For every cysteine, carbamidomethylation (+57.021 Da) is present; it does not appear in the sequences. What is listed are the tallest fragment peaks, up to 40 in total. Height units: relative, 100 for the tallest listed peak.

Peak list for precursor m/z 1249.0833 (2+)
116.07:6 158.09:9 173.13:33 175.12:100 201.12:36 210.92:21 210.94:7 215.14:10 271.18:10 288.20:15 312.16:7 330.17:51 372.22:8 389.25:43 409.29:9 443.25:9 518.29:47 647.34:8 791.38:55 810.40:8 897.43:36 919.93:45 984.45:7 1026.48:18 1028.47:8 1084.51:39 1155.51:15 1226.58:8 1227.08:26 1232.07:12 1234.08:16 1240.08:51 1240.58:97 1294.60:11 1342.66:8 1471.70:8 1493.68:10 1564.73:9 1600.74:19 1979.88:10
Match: SLEISEQEAAQREESYEETIR
Conf.: 0.90
Molecular formula: C103H165N29O43 | Precursor mass error: -3.8 ppm | Share of listed intensity explained: 88% | Cleavages seen: 15 of 20 | Neutral mass: 2496.152 Da | Residues whose order the peaks leave open: S1-L2, Q7-E8, A9-R12
Assigned peaks:
175.12  y1
288.20  y2
389.25  y3
518.29  y4
647.34  y5
810.40  y6
897.43  y7
1026.48  y8
1155.51  y9
791.38  y13(2+)
919.93  y15(2+)
984.45  y16(2+)
1084.51  y18(2+)
201.12  b2
330.17  b3
443.25  b4
1342.66  b12
1471.70  b13
1600.74  b14
1979.88  b17
158.09  y1-17
271.18  y2-17
372.22  y3-17
1294.60  y10-17
1493.68  y12-17
1564.73  y13-17
312.16  b3-18
173.13  a2
1240.08  parent-18(2+)
1240.58  parent-17(2+)
215.14  int. TI

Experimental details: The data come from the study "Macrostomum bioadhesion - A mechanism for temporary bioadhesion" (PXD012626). The sample comes from Macrostomum lignano. Recorded for this sample: strain: DV1. Proteins were subjected to digestion with trypsin. Instrument and fragmentation method: Q Exactive, HCD.